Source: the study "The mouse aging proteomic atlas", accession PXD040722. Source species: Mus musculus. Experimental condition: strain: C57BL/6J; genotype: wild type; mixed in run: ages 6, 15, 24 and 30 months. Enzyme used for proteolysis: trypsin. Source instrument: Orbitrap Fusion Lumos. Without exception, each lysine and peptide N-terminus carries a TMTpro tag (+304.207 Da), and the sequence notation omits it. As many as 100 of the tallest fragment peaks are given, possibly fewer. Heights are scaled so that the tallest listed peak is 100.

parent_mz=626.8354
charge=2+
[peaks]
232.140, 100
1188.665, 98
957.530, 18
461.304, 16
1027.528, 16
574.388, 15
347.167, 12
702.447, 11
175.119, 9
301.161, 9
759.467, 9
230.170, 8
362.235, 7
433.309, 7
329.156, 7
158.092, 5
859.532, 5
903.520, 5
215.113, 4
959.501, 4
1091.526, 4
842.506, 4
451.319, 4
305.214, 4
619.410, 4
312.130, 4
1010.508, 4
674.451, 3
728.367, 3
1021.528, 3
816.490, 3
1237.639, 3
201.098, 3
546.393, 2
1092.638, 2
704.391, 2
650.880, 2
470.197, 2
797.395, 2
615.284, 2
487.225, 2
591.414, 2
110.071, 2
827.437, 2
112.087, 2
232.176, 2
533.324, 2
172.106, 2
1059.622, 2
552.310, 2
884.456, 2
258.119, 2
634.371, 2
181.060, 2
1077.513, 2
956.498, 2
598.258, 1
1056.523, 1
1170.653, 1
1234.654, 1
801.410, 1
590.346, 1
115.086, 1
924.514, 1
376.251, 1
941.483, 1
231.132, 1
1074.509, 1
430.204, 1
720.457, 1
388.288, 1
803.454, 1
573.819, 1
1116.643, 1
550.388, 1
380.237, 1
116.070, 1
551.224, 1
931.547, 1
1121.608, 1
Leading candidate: GVLQGM[+15.9949]N[+0.9840]GR
Conf.: 0.99
Mods: oxidation on M6 and deamidation on N7
Formula: C45[13C]7H90N14[15N]2O17S
Intensity explained: 52%
Cleavages seen: 8 of 8
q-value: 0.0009
Precursor neutral mass: 1251.656 Da
Peaks accounted for: 112.087 -> immonium R-NH3, 158.092 -> y1-NH3, 175.119 -> y1, 215.113 -> y2-NH3, 232.140 -> y2, 305.214 -> tag ion, 329.156 -> y3-H2O, 347.167 -> y3, 362.235 -> b1, 430.204 -> y4-CH4SO, 433.309 -> a2, 461.304 -> b2, 487.225 -> y5-CH4SO, 546.393 -> a3, 551.224 -> y5, 574.388 -> b3, 615.284 -> y6-CH4SO, 674.451 -> a4, 702.447 -> b4, 728.367 -> y7-CH4SO, 759.467 -> b5, 827.437 -> y8-CH4SO, 842.506 -> b6-CH4SO, 957.530 -> b7-CH4SO, 1021.528 -> b7